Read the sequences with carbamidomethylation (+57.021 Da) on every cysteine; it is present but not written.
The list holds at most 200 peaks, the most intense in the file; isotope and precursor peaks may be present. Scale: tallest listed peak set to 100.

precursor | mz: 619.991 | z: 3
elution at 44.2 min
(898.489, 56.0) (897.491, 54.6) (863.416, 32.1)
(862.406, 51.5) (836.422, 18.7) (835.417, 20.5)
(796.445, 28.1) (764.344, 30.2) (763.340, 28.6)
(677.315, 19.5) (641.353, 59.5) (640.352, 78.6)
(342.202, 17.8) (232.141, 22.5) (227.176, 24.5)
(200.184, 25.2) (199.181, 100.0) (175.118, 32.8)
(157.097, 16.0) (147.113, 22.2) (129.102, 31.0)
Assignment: SRPYGDSVVTGVGTIHGR
Chance of being right: 0.90
Theoretical neutral mass: 1856.9493 Da | Intensity explained: 64% | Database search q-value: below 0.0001 | Neutral mass: 1856.951 Da
Assigned peaks:
y(1)+	175.118
y(2)+	232.141
y(6)+	640.352
y(8)+	796.445
y(9)+	897.491
b(7)+	763.340
b(8)+	862.406
int GV-CO	129.102
int GV	157.097
y(6)+ iso1	641.353
b(8)+ iso1	863.416
y(9)+ iso1	898.489

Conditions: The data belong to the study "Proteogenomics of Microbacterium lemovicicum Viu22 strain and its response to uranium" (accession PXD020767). Sample origin: Microbacterium sp. LEw-1055. Recorded for this sample: strain: Viu22. Protease for the digest: trypsin. Recorded on Q Exactive HF.